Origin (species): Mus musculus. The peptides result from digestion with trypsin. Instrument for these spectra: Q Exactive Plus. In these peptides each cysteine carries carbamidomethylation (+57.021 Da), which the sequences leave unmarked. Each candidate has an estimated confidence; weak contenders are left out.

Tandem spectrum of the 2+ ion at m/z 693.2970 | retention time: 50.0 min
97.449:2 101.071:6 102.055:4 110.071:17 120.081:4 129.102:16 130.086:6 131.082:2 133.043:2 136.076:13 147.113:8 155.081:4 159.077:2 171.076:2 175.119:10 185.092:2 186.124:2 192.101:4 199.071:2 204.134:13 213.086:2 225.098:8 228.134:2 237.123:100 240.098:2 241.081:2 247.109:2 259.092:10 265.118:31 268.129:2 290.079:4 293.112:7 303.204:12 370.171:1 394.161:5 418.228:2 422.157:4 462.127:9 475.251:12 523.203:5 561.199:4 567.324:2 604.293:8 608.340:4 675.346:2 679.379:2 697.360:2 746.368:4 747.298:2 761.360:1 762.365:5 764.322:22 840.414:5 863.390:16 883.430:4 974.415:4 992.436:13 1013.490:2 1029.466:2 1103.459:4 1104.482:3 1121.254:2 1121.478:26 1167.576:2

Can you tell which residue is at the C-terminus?
Residue: lysine (K).

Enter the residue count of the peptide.
Its length is 12 residues.

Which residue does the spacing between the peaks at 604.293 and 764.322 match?
Gap of 160.029 observed, consistent with residue mass 160.031 for cysteine (C) with carbamidomethylation.

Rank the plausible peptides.
TYEEVCEGDVGK 99%

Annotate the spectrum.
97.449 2 unassigned
101.071 6 unassigned
102.055 4 imm(E)
110.071 17 unassigned
120.081 4 unassigned
129.102 16 y(1)-H2O
130.086 6 y(1)-NH3
131.082 2 unassigned
133.043 2 imm(C(cam))
136.076 13 imm(Y)
147.113 8 y(1)
155.081 4 unassigned
159.077 2 unassigned
171.076 2 unassigned
175.119 10 unassigned
185.092 2 unassigned
186.124 2 y(2)-H2O
192.101 4 unassigned
199.071 2 unassigned
204.134 13 y(2)
213.086 2 unassigned
225.098 8 unassigned
228.134 2 unassigned
237.123 100 a(2)
240.098 2 unassigned
241.081 2 internal EE-H2O
247.109 2 b(2)-H2O
259.092 10 internal EE
265.118 31 b(2)
268.129 2 unassigned
290.079 4 internal CE
293.112 7 internal YE
303.204 12 y(3)
370.171 1 unassigned
394.161 5 b(3)
418.228 2 y(4)
422.157 4 internal YEE
462.127 9 internal CEGD
475.251 12 y(5)
523.203 5 b(4)
561.199 4 unassigned
567.324 2 unassigned
604.293 8 y(6)
608.340 4 unassigned
675.346 2 unassigned
679.379 2 unassigned
697.360 2 unassigned
746.368 4 unassigned
747.298 2 y(7)-NH3
761.360 1 unassigned
762.365 5 unassigned
764.322 22 y(7)
840.414 5 unassigned
863.390 16 y(8)
883.430 4 unassigned
974.415 4 unassigned
992.436 13 y(9)
1013.490 2 unassigned
1029.466 2 unassigned
1103.459 4 y(10)-H2O
1104.482 3 unassigned
1121.254 2 unassigned
1121.478 26 y(10)
1167.576 2 unassigned

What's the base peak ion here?
Peak at m/z 237.123, assigned a(2): the first 2 residues (TY), charge 1+, minus CO.

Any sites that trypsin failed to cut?
It has none.

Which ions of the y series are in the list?
y1, y2, y3, y4, y5, y6, y7, y8, y9 and y10.

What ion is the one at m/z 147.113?
What appears at m/z 147.113 is y(1), namely the last residue (K), charge 1+.